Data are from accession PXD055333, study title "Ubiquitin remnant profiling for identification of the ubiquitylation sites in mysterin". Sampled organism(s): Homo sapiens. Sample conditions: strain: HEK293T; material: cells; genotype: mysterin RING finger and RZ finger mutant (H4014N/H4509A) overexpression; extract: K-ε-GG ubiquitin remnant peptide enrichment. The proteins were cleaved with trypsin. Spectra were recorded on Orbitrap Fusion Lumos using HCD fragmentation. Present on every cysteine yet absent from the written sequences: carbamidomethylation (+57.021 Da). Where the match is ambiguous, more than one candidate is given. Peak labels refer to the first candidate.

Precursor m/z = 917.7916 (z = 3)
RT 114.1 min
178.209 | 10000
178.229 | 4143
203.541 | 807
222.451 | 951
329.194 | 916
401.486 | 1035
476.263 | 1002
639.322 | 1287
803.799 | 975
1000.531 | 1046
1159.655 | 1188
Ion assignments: y3+ (329.194), y4+ (476.263), y5+ (639.322), y8+ (1000.531)
Match: FGALLSDQGFDLMNK(+114.04)FLTYFPGR - 0.60; alternatively other - 0.40
Observed mass: 2750.353 Da